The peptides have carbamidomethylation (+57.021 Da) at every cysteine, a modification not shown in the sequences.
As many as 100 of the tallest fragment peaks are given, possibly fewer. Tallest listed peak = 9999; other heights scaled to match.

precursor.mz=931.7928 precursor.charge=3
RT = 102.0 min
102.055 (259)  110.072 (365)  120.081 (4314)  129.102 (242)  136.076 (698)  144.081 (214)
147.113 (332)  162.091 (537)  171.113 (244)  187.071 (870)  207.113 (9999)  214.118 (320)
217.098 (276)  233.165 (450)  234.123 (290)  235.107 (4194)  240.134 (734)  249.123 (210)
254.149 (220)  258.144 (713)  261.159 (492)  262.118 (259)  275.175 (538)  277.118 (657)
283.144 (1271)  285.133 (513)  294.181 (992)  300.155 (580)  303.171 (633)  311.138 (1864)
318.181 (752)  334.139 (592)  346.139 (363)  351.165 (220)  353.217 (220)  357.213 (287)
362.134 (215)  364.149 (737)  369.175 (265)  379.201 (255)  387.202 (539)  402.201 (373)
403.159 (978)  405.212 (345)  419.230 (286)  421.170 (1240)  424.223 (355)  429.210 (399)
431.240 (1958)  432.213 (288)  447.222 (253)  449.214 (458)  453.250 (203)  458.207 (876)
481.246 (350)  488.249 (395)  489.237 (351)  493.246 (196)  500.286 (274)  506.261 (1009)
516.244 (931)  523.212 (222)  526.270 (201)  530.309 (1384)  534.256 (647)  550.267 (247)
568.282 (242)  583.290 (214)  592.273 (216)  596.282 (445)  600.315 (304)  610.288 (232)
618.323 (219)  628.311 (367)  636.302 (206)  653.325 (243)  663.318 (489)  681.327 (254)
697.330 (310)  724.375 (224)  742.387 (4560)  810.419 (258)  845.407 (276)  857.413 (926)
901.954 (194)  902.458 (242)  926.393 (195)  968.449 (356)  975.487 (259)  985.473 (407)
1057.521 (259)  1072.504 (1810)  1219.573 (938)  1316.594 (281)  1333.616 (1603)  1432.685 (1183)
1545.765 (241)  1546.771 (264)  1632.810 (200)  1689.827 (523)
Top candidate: SFEGLFYFLGSIVNFSQDPDVHFK (high)
Chemical formula: C134H185N29O37
Theoretical neutral mass: 2792.3486 Da
Error: +2.8 ppm
Matched intensity: 87%
Stretches of unproven order: S1-F2, P19-D20
Identified fragments:
y1 +K: 147.113
y2 +F: 294.181
y3 +H: 431.240
y4 +V: 530.309
y6 +PD: 742.387
y7 +D: 857.413
y7++: 429.210
y8 +Q: 985.473
y9 +S: 1072.504
y10 +F: 1219.573
y10++: 610.288
y11 +N: 1333.616
y12 +V: 1432.685
y13 +I: 1545.765
y14 +S: 1632.810
y15 +G: 1689.827
y15++: 845.407
y16++ +L: 901.954
y17++ +F: 975.487
b2 +SF: 235.107
b3 +E: 364.149
b4 +G: 421.170
b5 +L: 534.256
b6 +F: 681.327
y1-H2O: 129.102
y5-NH3: 628.311
y6-H2O: 724.375
y8-NH3: 968.449
y11-NH3: 1316.594
b2-H2O: 217.098
b3-H2O: 346.139
b4-H2O: 403.159
b5-H2O: 516.244
b6-H2O: 663.318
a2: 207.113
a5: 506.261
a6: 653.325
int(GL): 171.113
int(EG): 187.071
int(VN): 214.118
int(LF-CO): 233.165
int(NF-CO): 234.123
int(LGS-H2O): 240.134
int(FE-CO): 249.123
int(LGS): 258.144
int(LF): 261.159
int(NF): 262.118
int(FE): 277.118
int(FY-CO): 283.144
int(HF): 285.133
int(EGL): 300.155
int(FY): 311.138
int(GLF): 318.181
int(FEG): 334.139
int(GSIV): 357.213
int(FLGS): 405.212
int(LFY): 424.223
int(FEGL): 447.222
int(PDVH): 449.214
int(FYF): 458.207
int(GLFY): 481.246
int(PDVHF): 596.282
imm. E: 102.055
imm. H: 110.072
imm. F: 120.081
imm. Y: 136.076
y16++ iso1: 902.458
y13 iso1: 1546.771

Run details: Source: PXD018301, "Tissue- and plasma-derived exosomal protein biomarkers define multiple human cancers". Species in the dataset: Homo sapiens and Mus musculus. Recorded for this sample: strain: AsPC-1 (pancreatic cancer cell line); material: exosomes from cell culture supernatant; extract: sequential ultracentrifugation, tryptic digest. The digestion used trypsin. Spectra were acquired by HCD fragmentation.